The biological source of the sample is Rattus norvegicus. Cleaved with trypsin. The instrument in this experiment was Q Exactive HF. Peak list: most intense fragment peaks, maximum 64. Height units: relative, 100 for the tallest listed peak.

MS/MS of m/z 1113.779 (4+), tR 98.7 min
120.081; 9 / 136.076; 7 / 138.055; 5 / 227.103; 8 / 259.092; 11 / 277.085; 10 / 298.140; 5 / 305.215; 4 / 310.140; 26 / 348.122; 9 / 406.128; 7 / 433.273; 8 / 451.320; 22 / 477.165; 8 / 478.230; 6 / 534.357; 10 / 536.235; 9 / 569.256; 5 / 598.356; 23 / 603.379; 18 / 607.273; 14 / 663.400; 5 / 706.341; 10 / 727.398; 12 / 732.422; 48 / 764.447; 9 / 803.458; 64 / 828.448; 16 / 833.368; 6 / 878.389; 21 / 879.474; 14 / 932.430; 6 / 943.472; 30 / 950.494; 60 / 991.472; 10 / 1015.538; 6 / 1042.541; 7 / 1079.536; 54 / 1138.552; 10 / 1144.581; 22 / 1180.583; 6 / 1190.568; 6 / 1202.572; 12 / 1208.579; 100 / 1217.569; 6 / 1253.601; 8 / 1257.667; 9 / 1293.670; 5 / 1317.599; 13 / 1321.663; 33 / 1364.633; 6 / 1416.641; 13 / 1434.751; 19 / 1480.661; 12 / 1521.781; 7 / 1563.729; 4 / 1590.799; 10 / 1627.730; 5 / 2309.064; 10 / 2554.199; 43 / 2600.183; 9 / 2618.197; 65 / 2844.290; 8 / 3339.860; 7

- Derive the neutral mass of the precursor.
  It is 4451.087 Da, since (m/z − 1.00728) × 4 gives that value.

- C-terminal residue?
  Lysine, symbol K.

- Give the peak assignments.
  y1: 451.320
y2: 598.356
y3: 727.398
y4: 828.448
y5: 943.472
y6: 1042.541
y7: 1202.572
y8: 1317.599
y9: 1480.661
y10: 1627.730
y17: 2309.064
y20: 2618.197
y22: 2844.290
b1: 433.273
b3: 603.379
b4: 732.422
b5: 803.458
b6: 950.494
b7: 1079.536
b8: 1208.579
b9: 1321.663
b10: 1434.751
b11: 1521.781
y2-CH4SO: 534.357
y3-CH4SO: 663.400
y4-CH4SO: 764.447
y5-CH4SO: 879.474
y8-CH4SO: 1253.601
y10-CH4SO: 1563.729
y20-CH4SO: 2554.199
y20-H2O: 2600.183
b7-CH4SO: 1015.538
b8-CH4SO: 1144.581
b8-H2O: 1190.568
b9-CH4SO: 1257.667
b12-H2O: 1590.799
a8: 1180.583
a9: 1293.670
int PE: 227.103
int EE: 259.092
int M[Oxidation]E: 277.085
int PAE: 298.140
int PPD: 310.140
int EAM[Oxidation]: 348.122
int M[Oxidation]EE: 406.128
int EAM[Oxidation]E: 477.165
int PPDPA: 478.230
int PEPPD: 536.235
int PAEVGD: 569.256
int PPDPAE: 607.273
immonium F: 120.081
immonium Y: 136.076
whole tag: 305.215

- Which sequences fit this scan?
  [TMTpro]-QGLEAM[Oxidation]EEILSSPEPPDPAEVGDLFYDC[Carbamidomethyl]VDTEM[Oxidation]K[TMTpro]
Certainty: near certain

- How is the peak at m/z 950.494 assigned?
  It is b6 at m/z 950.494: the first 6 residues (QGLEAM), charge 1+.